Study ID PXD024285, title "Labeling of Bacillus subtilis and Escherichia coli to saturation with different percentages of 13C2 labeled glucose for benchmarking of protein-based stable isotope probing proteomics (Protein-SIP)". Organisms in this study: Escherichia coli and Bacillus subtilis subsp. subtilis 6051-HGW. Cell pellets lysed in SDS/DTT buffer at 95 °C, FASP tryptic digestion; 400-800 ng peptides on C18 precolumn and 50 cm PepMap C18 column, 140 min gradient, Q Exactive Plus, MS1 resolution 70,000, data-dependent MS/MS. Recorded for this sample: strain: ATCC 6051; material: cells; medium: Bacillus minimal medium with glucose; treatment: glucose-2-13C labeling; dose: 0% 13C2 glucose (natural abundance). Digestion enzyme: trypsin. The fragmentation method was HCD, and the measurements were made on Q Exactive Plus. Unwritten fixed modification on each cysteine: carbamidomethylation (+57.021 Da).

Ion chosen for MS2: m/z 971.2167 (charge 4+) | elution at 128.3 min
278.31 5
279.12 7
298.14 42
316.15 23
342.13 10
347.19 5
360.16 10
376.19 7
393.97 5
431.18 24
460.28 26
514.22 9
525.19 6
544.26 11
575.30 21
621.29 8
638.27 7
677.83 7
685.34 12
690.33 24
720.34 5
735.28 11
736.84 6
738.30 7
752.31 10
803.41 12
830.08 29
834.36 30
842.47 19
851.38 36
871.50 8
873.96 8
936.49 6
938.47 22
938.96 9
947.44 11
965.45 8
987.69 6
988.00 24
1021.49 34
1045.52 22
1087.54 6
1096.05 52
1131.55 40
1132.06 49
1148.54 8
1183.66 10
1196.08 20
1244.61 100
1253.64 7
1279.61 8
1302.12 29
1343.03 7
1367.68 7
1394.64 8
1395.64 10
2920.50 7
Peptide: LDMFMNVIDSLDPEATDVEDIDRLISMLDDLEAK
Posterior probability: 99%
Alternatives: nothing close
Theoretical neutral mass: 3880.8308 Da
Error: +1.8 ppm
Share of listed intensity explained: 72%
Cleavages seen: 18 of 33
Source protein: Uncharacterized protein YfjT (yfjT, O35041)
Protein positions: 19-52
Species: Bacillus subtilis
Neutral mass: 3880.838 Da
Order not fixed by the main ion series: L1-M3, F4-M5, I8-L11, E14-A15, D20-I25, S26-M27, E32-K34
Peak labels:
347.19  y3 +EAK
460.28  y4 +L
575.30  y5 +D
690.33  y6 +D
803.41  y7 +L
1021.49  y9 +SM
873.96  y15^2
938.47  y16^2 +E
988.00  y17^2 +V
1045.52  y18^2 +D
1096.05  y19^2 +T
1196.08  y21^2 +EA
1244.61  y22^2 +P
830.08  y22^3
1302.12  y23^2 +D
360.16  b3 +LDM
638.27  b5 +FM
752.31  b6 +N
851.38  b7 +V
1279.61  b11
1394.64  b12 +D
1087.54  y19-NH3^2
735.28  b6-NH3
834.36  b7-NH3
947.44  b8-NH3
279.12  internal MF
298.14  internal PEA
316.15  internal IDS
342.13  internal DPE
431.18  internal DSLD
514.22  internal PEATD
525.19  internal DMFM
1395.64  b12 iso1